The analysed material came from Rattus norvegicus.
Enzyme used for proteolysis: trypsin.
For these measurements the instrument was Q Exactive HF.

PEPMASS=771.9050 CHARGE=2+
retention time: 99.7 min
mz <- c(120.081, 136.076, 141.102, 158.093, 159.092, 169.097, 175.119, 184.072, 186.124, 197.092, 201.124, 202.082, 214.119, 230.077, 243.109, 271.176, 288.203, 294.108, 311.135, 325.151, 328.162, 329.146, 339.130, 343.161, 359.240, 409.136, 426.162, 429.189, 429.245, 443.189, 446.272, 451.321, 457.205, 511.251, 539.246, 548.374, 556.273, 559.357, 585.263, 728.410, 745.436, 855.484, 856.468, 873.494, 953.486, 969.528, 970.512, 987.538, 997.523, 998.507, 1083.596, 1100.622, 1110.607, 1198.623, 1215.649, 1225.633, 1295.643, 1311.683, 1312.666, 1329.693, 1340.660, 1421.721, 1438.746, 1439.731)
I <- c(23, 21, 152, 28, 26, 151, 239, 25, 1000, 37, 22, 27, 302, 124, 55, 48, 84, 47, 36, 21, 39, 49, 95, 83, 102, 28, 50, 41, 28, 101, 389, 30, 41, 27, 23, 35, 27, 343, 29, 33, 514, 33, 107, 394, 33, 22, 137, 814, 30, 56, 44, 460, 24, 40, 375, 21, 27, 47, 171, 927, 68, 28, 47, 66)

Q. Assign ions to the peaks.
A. {"a2": 186.124, "y11": 1329.693, "y8": 987.538, "y6": 745.436, "y9": 1100.622, "y7": 873.494, "y4": 446.272, "y10": 1215.649, "y5": 559.357, "b2": 214.119, "y1": 175.119, "y11-NH3": 1312.666, "y8-NH3": 970.512, "internal ND": 230.077, "y7-NH3": 856.468, "y3": 359.240, "b4": 443.189, "y2": 288.203, "internal NDL": 343.161, "internal NQ": 243.109, "b4-NH3": 426.162, "internal VND": 329.146, "y2-NH3": 271.176, "y11-H2O": 1311.683, "y9-NH3": 1083.596, "internal NQW": 429.189, "internal NDLN": 457.205, "y10-NH3": 1198.623, "b3": 328.162, "b2-NH3": 197.092, "b3-NH3": 311.135, "y7-H2O": 855.484, "y6-NH3": 728.410, "y1-NH3": 158.093, "y4-NH3": 429.245, "b5": 556.273, "internal ND-CO": 202.082, "immonium W": 159.092, "b5-NH3": 539.246, "y8-H2O": 969.528, "internal LS": 201.124}

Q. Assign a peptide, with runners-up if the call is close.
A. {"NVNDLNQWLSALR": "99%"}

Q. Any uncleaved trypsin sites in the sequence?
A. Missed sites: 0.